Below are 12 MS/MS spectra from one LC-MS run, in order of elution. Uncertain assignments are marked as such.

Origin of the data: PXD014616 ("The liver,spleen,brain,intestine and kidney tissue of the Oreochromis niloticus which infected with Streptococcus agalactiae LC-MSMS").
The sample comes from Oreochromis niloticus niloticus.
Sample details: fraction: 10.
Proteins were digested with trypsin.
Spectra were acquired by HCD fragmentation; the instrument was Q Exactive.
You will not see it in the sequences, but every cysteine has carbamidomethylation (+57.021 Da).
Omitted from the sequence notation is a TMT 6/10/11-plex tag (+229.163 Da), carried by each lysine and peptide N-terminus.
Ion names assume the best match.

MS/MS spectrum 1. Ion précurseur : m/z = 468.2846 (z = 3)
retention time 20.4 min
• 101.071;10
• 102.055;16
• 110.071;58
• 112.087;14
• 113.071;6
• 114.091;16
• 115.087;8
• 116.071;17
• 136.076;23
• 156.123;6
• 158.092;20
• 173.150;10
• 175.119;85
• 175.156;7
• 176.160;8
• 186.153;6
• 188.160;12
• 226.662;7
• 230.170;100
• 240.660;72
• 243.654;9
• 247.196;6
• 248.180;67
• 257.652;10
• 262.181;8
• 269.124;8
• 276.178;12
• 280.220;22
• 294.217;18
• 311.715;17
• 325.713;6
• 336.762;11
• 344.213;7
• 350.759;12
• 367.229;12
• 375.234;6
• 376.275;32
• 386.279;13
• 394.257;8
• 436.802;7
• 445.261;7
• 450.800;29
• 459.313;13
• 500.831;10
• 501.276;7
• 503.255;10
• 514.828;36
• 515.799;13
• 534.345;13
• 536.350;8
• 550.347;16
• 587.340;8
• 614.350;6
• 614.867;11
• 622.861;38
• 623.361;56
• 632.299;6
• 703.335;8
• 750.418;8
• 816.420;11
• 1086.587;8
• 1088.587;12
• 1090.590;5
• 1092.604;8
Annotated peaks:
  101.071 imm(Q)
  102.055 imm(E)
  112.087 imm(R-NH3)
  158.092 y1-NH3
  175.119 y1
  230.170 tag ion
  294.217 b1++
  350.759 b2++
  386.279 b3++
  450.800 b4++
  503.255 y4
  514.828 b5++
  550.347 b6++
  614.867 b7++
  632.299 y5
  703.335 y6
  816.420 y7
Hits:
1) KLAEQAER [99%]
Mods: only the fixed ones
Theoretical neutral mass: 1401.8346 Da
Mass error: -1.8 ppm
Matched intensity: 37%
Order taken from the database: none

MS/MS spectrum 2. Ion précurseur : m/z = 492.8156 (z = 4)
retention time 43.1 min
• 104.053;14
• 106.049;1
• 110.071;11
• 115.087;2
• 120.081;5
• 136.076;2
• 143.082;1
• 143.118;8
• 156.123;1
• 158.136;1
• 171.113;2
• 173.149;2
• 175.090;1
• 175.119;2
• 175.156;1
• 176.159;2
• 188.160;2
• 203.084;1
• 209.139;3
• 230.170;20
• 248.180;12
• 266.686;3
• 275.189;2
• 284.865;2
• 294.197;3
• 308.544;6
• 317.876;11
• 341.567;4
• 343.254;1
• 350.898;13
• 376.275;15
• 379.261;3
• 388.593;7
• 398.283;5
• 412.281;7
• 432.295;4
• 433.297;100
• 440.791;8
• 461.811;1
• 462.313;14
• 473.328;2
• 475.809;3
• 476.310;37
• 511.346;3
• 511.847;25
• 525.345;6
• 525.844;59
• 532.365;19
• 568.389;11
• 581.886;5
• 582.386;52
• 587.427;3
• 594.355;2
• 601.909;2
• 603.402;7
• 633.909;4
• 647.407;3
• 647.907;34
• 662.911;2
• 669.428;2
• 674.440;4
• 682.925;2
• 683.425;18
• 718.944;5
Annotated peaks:
  104.053 imm(M)
  110.071 imm(H)
  115.087 internal AA-CO
  143.082 internal AA
  143.118 internal AV-CO
  171.113 internal AV
  175.090 internal MA-CO
  203.084 internal MA
  230.170 tag ion
  266.686 y3++
  294.197 b3+++
  317.876 b4+++
  350.898 b5+++
  376.275 y1
  388.593 b6+++
  433.297 y2
  440.791 b3++
  476.310 b4++
  525.844 b5++
  532.365 y3
  582.386 b6++
  587.427 b1
  603.402 y4
  647.907 b7++
  674.440 y5
  683.425 b8++
  718.944 b9++
Hits:
1) KHRAVIMAAVGK [75%]

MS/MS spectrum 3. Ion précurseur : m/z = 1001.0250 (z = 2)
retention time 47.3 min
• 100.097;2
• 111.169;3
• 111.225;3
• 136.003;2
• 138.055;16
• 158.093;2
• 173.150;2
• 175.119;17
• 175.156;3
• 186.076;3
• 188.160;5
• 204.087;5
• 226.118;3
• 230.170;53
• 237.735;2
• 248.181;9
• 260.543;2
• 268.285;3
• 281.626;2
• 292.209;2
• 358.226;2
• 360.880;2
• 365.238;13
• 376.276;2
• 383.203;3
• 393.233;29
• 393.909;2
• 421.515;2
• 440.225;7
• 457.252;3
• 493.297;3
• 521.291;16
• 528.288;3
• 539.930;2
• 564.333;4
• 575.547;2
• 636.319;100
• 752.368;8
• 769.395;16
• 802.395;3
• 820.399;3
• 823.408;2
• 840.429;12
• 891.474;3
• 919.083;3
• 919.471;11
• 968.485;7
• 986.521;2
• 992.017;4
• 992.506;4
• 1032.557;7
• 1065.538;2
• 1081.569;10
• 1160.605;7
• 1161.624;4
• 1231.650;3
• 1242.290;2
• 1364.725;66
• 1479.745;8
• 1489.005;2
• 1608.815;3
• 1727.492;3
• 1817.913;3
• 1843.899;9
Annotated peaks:
  158.093 y1-NH3
  175.119 y1
  226.118 internal PQ
  230.170 tag ion
  365.238 a1
  383.203 y3-NH3
  393.233 b1
  440.225 y4-NH3
  457.252 y4
  493.297 a2
  521.291 b2
  528.288 y5
  636.319 b3
  752.368 y8-NH3
  769.395 y8
  802.395 b5-H2O
  820.399 b5
  823.408 y9-NH3
  840.429 y9
  891.474 a6
  919.471 b6
  968.485 y10
  992.017 precursor-NH3++
  1032.557 b7
  1081.569 y11
  1160.605 b8
  1231.650 b9
  1364.725 y14
  1479.745 y15
Hits:
1) YQDPSVLQAPGSAGPQR isolated at M+1 [99%]
Mods: only the fixed ones
Theoretical neutral mass: 1999.0326 Da
Matched intensity: 78%
Order taken from the database: P4-S5, P10-S12, G14-Q16

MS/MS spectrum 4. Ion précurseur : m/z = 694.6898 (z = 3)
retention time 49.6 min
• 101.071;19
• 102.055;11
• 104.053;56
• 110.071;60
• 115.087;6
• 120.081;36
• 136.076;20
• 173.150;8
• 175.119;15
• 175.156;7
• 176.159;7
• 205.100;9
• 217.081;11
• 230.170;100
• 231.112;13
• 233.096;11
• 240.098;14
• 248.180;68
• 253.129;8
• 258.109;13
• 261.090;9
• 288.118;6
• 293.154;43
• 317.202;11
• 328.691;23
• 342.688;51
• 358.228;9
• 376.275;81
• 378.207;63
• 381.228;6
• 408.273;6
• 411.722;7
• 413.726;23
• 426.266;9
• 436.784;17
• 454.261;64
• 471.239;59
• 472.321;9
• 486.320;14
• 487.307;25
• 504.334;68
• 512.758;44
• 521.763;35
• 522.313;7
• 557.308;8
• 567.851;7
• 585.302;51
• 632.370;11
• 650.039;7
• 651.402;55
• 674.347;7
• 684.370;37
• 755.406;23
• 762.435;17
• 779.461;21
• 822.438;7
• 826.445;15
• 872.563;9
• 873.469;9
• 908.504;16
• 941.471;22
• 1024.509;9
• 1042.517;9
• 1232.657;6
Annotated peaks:
  101.071 imm(Q)
  102.055 imm(E)
  104.053 imm(M)
  110.071 imm(H)
  120.081 imm(F)
  205.100 internal TM-CO
  217.081 internal DT
  230.170 tag ion
  233.096 internal TM
  240.098 internal EQ-H2O
  258.109 internal EQ
  261.090 internal ME
  288.118 internal ADT
  293.154 b3++
  317.202 b1
  342.688 b4++
  376.275 y1
  378.207 b5++
  413.726 b6++
  426.266 a2
  454.261 b2
  471.239 b7++
  486.320 y2-H2O
  487.307 y2-NH3
  504.334 y2
  512.758 b8-H2O++
  521.763 b8++
  557.308 a3
  585.302 b3
  651.402 y3
  684.370 b4
  755.406 b5
  762.435 y4-NH3
  779.461 y4
  826.445 b6
  908.504 y5
  941.471 b7
  1024.509 b8-H2O
  1042.517 b8
Hits:
1) SHMVAADTMEQFQK isolated at M+1 [99%]
Mods: only the fixed ones
Theoretical neutral mass: 2080.0487 Da
Matched intensity: 80%
Order taken from the database: none

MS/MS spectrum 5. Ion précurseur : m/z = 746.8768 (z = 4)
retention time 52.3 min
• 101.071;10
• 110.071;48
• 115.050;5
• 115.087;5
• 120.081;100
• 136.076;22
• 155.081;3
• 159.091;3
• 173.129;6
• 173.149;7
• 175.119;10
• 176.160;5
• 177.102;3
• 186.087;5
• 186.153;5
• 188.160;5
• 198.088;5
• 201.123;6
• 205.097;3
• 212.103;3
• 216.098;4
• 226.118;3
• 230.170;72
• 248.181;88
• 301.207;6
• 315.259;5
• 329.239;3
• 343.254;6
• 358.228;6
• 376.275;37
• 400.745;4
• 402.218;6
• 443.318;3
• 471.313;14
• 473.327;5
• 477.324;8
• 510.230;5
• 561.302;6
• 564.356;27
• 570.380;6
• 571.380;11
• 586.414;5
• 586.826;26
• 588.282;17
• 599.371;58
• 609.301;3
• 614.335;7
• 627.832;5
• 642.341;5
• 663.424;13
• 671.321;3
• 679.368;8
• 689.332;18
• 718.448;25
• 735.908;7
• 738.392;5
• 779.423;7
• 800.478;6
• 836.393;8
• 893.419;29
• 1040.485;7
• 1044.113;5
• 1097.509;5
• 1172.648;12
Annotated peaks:
  101.071 imm(Q)
  110.071 imm(H)
  115.050 internal GG
  120.081 imm(F)
  173.129 internal SL-CO
  177.102 internal FG-CO
  186.087 internal GQ
  198.088 internal SQ-H2O
  201.123 internal SL
  205.097 internal FG
  216.098 internal SQ
  226.118 internal QP
  230.170 tag ion
  376.275 y1
  400.745 y5++
  402.218 b2
  477.324 y2
  510.230 internal PSTSH
  564.356 y3
  586.826 y9++
  588.282 b4
  609.301 internal PSTSHV
  642.341 y10-NH3++
  663.424 y4
  671.321 b5-H2O
  679.368 y11++
  689.332 b5
  735.908 y12++
  779.423 y13++
  800.478 y5
  836.393 b6
  893.419 b7
  1040.485 b8
  1097.509 b9
  1172.648 y9
Hits:
1) GDADTFGFGGGSQSLGQPSTSHVSTK isolated at M+1 [98%]
Mods: only the fixed ones
Theoretical neutral mass: 2982.4725 Da
Matched intensity: 61%
Order taken from the database: G1-D2, A3-D4, G10-Q13, G16-Q17, P18-S21

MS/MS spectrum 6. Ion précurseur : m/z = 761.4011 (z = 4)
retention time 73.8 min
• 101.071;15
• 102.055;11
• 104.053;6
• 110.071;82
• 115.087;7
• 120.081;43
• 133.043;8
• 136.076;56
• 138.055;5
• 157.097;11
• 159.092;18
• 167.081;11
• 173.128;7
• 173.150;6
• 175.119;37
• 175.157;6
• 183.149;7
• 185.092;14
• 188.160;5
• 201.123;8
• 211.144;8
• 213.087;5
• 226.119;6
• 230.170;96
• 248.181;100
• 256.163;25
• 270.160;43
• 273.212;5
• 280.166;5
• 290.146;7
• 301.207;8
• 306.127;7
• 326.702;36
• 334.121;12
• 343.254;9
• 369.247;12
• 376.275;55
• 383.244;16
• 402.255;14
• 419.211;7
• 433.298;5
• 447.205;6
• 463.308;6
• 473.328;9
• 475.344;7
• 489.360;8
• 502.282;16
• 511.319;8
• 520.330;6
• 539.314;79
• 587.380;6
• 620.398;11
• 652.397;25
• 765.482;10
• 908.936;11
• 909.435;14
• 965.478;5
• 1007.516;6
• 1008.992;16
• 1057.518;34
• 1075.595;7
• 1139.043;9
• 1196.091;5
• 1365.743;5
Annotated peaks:
  101.071 imm(Q)
  102.055 imm(E)
  104.053 imm(M)
  110.071 imm(H)
  136.076 imm(Y)
  157.097 internal PS-CO
  159.092 imm(W)
  167.081 internal PS-H2O
  173.128 internal SL-CO
  175.119 y1
  185.092 internal PS
  201.123 internal SL
  230.170 tag ion
  270.160 b3++
  273.212 a1
  301.207 b1
  326.702 b4++
  383.244 b5++
  402.255 b2
  502.282 y4
  511.319 a3
  539.314 b3
  652.397 b4
  765.482 b5
  908.936 y14++
  909.435 y14++ iso1
  965.478 y15++
  1008.992 y16++
  1057.518 y17++
  1139.043 y18++
Hits:
1) ATHIIYPSLSQQEEEEWLRPVMR isolated at M+1 [99%]
Mods: only the fixed ones
Theoretical neutral mass: 3040.5643 Da
Matched intensity: 62%
Order taken from the database: S10-R19, P20-M22

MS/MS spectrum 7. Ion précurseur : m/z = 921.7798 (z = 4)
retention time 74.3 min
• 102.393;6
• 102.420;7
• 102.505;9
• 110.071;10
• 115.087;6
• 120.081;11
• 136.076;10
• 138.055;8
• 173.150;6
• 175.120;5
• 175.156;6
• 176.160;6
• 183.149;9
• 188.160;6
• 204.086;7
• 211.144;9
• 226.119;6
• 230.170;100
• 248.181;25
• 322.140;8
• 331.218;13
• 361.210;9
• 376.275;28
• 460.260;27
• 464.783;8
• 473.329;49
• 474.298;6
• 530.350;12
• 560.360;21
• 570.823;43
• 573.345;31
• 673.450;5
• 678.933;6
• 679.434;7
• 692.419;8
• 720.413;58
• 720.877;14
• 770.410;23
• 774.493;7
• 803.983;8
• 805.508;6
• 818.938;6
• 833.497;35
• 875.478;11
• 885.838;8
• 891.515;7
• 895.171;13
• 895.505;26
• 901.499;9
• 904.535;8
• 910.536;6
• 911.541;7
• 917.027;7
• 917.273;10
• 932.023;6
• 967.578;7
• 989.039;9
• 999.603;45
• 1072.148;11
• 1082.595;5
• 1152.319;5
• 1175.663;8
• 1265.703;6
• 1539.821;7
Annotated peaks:
  136.076 imm(Y)
  183.149 internal PI-CO
  211.144 internal PI
  226.119 internal PQ
  230.170 tag ion
  361.210 b1
  376.275 y1
  464.783 b7++
  473.329 y2
  474.298 b2
  560.360 y3
  570.823 b9++
  673.450 y4
  678.933 y8++
  679.434 y8++ iso1
  720.877 b13++
  770.410 b14++
  774.493 y5
  803.983 y10++
  818.938 b15++
  875.478 b16++
  895.171 b22+++
  895.505 b22+++ iso1
  910.536 y12++
  911.541 b7-NH3
  917.027 precursor-NH3++++
  917.273 precursor-NH3++++ iso1
  932.023 b17++
  989.039 b18++
  999.603 y7
  1072.148 y15++
  1539.821 b14
Hits:
1) MLAGGLRPDGGGEVPILNVSYKPQTISPK isolated at M+2 [99%]
Mods: only the fixed ones
Theoretical neutral mass: 3681.0896 Da
Matched intensity: 58%
Order taken from the database: A3-R7, P8-D9, G10-E13, S20-Y21, P23-Q24

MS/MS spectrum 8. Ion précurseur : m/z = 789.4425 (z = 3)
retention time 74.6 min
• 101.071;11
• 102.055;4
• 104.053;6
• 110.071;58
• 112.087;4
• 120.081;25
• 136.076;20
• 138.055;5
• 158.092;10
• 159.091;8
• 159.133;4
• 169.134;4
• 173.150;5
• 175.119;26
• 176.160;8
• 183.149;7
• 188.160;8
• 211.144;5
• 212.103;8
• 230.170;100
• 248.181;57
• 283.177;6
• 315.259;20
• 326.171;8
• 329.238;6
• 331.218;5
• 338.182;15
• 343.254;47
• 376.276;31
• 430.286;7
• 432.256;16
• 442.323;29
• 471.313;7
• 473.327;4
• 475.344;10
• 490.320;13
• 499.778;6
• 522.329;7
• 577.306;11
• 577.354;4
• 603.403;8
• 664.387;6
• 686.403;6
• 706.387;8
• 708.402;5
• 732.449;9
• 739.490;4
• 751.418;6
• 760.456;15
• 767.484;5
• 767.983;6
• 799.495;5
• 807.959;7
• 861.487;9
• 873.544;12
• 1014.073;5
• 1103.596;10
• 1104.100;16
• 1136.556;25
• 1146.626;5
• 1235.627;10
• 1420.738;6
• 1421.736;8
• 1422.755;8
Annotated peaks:
  101.071 imm(Q)
  102.055 imm(E)
  112.087 imm(R-NH3)
  136.076 imm(Y)
  158.092 y1-NH3
  175.119 y1
  230.170 tag ion
  315.259 a1
  338.182 y2
  343.254 b1
  471.313 b2
  577.306 y7++
  686.403 b4
  799.495 b5
  1014.073 b14++
Hits:
1) LQSQLLALDKEAEEYR isolated at M+2 [75%]

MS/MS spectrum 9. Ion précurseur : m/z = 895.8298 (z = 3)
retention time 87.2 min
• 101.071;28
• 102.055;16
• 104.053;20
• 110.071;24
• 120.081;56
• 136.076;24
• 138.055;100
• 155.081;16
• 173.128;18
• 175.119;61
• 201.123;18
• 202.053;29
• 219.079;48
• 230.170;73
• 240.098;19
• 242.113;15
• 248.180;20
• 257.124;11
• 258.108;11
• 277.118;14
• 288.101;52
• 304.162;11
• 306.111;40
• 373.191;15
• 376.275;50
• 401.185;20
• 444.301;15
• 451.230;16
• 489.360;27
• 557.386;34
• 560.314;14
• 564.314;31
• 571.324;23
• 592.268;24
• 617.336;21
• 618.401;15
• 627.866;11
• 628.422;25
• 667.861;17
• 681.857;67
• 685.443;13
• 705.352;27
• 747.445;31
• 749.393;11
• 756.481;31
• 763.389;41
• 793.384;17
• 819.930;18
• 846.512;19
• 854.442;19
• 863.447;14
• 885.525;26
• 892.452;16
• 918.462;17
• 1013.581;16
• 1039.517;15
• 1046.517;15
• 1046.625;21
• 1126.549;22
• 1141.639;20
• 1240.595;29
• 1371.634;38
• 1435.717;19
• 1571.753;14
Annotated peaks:
  102.055 imm(E)
  104.053 imm(M)
  136.076 imm(Y)
  230.170 tag ion
  376.275 y1
  489.360 y2
  560.314 b6++
  617.336 b7++
  618.401 y3
  681.857 b8++
  747.445 y4
  763.389 b9++
  819.930 b10++
  846.512 y5
  854.442 b11-H2O++
  863.447 b11++
  1046.625 y7
Hits:
1) SKENAMNEYISLVEELK isolated at M+1 [99%]
Mods: only the fixed ones
Theoretical neutral mass: 2683.4711 Da
Matched intensity: 30%
Order taken from the database: S1-M6

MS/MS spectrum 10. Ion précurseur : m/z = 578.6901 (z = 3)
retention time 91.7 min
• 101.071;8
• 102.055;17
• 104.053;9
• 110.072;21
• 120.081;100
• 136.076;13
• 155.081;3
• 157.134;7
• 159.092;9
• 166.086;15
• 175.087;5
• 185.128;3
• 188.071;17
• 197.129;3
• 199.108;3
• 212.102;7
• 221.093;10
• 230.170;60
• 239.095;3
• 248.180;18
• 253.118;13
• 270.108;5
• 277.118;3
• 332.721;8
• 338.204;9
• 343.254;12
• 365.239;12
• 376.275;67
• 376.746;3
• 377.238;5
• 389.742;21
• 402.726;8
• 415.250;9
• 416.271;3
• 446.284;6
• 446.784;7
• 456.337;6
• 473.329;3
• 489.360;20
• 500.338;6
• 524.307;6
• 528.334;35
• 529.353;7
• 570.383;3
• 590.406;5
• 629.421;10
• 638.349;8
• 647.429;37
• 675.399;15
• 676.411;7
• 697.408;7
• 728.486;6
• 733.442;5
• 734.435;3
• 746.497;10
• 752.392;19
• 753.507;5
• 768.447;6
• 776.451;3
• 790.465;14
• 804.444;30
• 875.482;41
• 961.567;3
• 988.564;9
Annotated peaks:
  102.055 imm(E)
  120.081 imm(F)
  157.134 internal AL-CO
  185.128 internal AL
  230.170 tag ion
  277.118 internal FE
  365.239 y5-NH3++
  376.275 y1
  415.250 b2
  489.360 y2
  500.338 a3
  528.334 b3
  590.406 y3
  629.421 y4-H2O
  647.429 y4
  675.399 b4
  728.486 y5-H2O
  746.497 y5
  776.451 a5
  804.444 b5
  875.482 b6
  988.564 b7
Hits:
1) ANIFEALVGTLK [99%]
Mods: only the fixed ones
Theoretical neutral mass: 1733.0493 Da
Mass error: -0.5 ppm
Matched intensity: 59%
Order taken from the database: A1-N2

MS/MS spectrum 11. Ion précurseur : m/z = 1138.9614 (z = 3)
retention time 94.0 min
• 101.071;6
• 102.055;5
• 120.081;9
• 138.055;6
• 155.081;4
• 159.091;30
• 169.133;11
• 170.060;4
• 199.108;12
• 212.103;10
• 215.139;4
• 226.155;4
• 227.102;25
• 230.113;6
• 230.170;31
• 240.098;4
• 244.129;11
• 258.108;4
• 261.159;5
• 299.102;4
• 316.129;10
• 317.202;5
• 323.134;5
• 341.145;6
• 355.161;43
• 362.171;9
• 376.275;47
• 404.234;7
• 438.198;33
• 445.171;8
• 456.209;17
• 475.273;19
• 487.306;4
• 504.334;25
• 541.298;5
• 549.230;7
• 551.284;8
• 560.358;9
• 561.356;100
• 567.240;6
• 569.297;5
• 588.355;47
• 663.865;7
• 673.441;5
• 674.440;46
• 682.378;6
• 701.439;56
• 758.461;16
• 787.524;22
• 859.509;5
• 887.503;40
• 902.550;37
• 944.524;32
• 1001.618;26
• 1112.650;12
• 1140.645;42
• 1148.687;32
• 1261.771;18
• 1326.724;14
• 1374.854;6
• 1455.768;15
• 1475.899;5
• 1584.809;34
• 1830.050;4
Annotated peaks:
  101.071 imm(Q)
  102.055 imm(E)
  120.081 imm(F)
  155.081 internal GP
  159.091 imm(W)
  199.108 internal EP-CO
  212.103 internal QT-H2O
  215.139 internal TL
  227.102 internal EP
  230.113 internal QT
  230.170 tag ion
  240.098 internal EQ-H2O
  258.108 internal EQ
  261.159 internal LF
  316.129 internal WE
  317.202 b1
  341.145 internal GEGP
  355.161 internal PEQ
  362.171 internal FVD
  376.275 y1
  404.234 b2
  445.171 internal WEE
  456.209 internal PEQT
  475.273 b3
  487.306 y2-NH3
  504.334 y2
  560.358 a4
  561.356 y3
  569.297 internal PEQTL
  588.355 b4
  673.441 a5
  674.440 y4
  682.378 internal PEQTLL
  701.439 b5
  758.461 b6
  787.524 y5
  859.509 a7
  887.503 b7
  902.550 y6
  944.524 b8
  1001.618 y7
  1112.650 a10
  1140.645 b10
  1148.687 y8
  1261.771 y9
  1326.724 b11
  1374.854 y10
  1455.768 b12
  1475.899 y11
  1584.809 b13
  1830.050 y14
Hits:
1) SSALIGEGPVWEEPEQTLLFVDIIGQK isolated at M+1 [99%]
Mods: only the fixed ones
Theoretical neutral mass: 3412.8536 Da
Matched intensity: 90%
Order taken from the database: P9-V10, P14-Q16

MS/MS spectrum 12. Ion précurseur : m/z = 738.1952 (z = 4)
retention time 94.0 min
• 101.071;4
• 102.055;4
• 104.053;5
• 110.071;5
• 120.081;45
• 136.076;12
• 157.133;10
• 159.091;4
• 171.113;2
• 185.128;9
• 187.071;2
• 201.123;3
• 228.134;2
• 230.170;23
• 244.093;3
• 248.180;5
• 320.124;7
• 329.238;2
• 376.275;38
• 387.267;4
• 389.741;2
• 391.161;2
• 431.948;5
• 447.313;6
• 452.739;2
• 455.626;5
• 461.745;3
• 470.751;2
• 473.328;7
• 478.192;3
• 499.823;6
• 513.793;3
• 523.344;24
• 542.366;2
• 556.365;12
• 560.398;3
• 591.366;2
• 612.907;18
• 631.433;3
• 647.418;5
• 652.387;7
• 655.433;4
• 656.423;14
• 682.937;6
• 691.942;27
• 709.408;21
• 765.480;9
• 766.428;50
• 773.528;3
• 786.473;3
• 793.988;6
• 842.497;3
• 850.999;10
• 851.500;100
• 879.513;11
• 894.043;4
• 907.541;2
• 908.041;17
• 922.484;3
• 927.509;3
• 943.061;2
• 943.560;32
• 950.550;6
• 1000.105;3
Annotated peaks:
  101.071 imm(Q)
  102.055 imm(E)
  120.081 imm(F)
  157.133 internal IA-CO
  171.113 internal IG
  185.128 internal IA
  187.071 internal GE
  201.123 internal LS
  228.134 internal IGG
  230.170 tag ion
  244.093 internal GGE
  320.124 internal FGD
  376.275 y1
  387.267 b3++
  391.161 internal AFGD
  499.823 b5++
  523.344 y2
  556.365 b6++
  612.907 b7++
  647.418 b8-H2O++
  652.387 y3
  656.423 b8++
  682.937 b9-H2O++
  691.942 b9++
  709.408 y4
  765.480 b10++
  766.428 y5
  773.528 b3
  793.988 b11++
  842.497 b12-H2O++
  851.500 b12++
  879.513 y6
  908.041 b13++
  943.560 b14++
  950.550 y7
  1000.105 b15++
Hits:
1) SVKPQILSAFGDIALAIGGEFK isolated at M+1 [99%]
Mods: only the fixed ones
Theoretical neutral mass: 2947.7355 Da
Matched intensity: 83%
Order taken from the database: S1-K3, P4-Q5